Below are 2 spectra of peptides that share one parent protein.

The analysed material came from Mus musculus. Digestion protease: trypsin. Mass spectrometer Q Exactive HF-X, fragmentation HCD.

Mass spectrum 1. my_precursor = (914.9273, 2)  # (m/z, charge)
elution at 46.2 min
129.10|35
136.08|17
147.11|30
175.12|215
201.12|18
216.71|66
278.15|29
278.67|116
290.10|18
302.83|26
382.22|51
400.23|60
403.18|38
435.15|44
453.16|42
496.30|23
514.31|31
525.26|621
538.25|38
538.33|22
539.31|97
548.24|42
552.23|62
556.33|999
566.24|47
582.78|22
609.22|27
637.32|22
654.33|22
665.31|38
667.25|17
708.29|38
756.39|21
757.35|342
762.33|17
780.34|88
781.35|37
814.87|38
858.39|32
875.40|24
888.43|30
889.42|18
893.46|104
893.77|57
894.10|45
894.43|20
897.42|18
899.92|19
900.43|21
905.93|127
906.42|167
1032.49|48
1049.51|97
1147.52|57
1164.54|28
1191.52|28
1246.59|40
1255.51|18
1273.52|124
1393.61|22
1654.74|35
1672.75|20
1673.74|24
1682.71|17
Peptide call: ISDSYVDGSSFDPQRR
Match probability: 99%
Ions assigned: 136.08 is imm(Y), 175.12 is y1+, 201.12 is b2+, 290.10 is SDS internal, 382.22 is PQR internal, 403.18 is b4+, 453.16 is SDSY internal, 525.26 is y9++, 538.25 is a5+, 539.31 is y4-NH3+, 548.24 is b5-H2O+, 556.33 is y4+, 566.24 is b5+, 582.78 is y10++, 637.32 is a6+, 654.33 is y5-NH3+, 665.31 is b6+, 757.35 is y13++, 762.33 is b7-H2O+, 780.34 is b7+, 814.87 is y14++, 858.39 is y15++, 888.43 is y7-NH3+, 905.93 is prec-H2O++, 906.42 is prec-NH3++, 1032.49 is y9-NH3+, 1049.51 is y9+, 1147.52 is y10-NH3+, 1164.54 is y10+, 1246.59 is y11-NH3+, 1255.51 is b12-H2O+, 1273.52 is b12+, 1654.74 is b15+

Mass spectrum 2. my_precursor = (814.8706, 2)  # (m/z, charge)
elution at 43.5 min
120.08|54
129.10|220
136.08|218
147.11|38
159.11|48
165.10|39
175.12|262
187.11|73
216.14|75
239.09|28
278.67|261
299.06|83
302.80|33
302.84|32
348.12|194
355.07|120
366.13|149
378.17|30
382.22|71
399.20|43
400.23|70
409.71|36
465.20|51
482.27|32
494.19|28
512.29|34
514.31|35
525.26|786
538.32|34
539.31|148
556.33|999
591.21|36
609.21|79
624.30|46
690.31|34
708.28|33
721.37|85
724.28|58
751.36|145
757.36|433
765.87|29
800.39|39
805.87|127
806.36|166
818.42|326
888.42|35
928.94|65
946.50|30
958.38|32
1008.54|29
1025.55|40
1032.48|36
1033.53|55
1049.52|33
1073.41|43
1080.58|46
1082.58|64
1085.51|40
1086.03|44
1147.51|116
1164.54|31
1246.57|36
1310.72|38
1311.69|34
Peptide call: DSYVDGSSFDPQRR
Match probability: 99%
Ions assigned: 120.08 is imm(F), 136.08 is imm(Y), 175.12 is y1+, 348.12 is b3-H2O+, 366.13 is b3+, 378.17 is YVD internal, 382.22 is PQR internal, 465.20 is b4+, 525.26 is y9++, 538.32 is y4-H2O+, 539.31 is y4-NH3+, 556.33 is y4+, 724.28 is b7+, 757.36 is y13++, 805.87 is prec-H2O++, 806.36 is prec-NH3++, 958.38 is b9+, 1032.48 is y9-NH3+, 1049.52 is y9+, 1073.41 is b10+, 1147.51 is y10-NH3+, 1164.54 is y10+

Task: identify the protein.
Serine/arginine repetitive matrix protein 2 (Srrm2, Q8BTI8).